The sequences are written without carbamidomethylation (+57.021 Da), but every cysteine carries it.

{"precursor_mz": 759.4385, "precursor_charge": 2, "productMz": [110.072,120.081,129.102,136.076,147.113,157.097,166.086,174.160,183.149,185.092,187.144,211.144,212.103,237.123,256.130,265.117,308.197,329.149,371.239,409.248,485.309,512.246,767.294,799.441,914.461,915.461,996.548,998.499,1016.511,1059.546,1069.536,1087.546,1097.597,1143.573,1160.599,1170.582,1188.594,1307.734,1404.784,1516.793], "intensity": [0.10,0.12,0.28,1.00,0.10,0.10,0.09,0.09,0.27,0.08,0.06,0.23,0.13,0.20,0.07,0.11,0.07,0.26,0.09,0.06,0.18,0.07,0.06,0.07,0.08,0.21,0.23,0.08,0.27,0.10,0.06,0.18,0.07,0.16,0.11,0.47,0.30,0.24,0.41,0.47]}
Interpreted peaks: {"147.113": "y1", "485.309": "y4", "996.548": "y9", "1097.597": "y10", "1307.734": "y12", "1404.784": "y13", "211.144": "b2", "308.197": "b3", "129.102": "y1-18", "183.149": "a2", "409.248": "PPLT internal", "512.246": "PSQAQ internal"}
Possible peptides:
#1 LPPLTPSQAQPLQK (very strong)
Modifications: none | Molecular formula: C69H116N18O20 | Precursor mass error: +0.7 ppm | Source protein: Family with sequence similarity 186, member A (Fam186a, K3W4Q5) | Protein positions: 2348-2361 | Measured neutral mass: 1516.862 Da | Residues the ladder does not order: P6-Q10, P11-Q13

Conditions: Taxonomy: Mus musculus. Sample conditions: material: testis; genotype: wild type; time: adult; extract: immunoprecipitate. The protein sample was treated with trypsin for digestion. Data were collected on Q Exactive. Processing: isotope clusters collapsed and converted to charge 1; other peaks left as measured.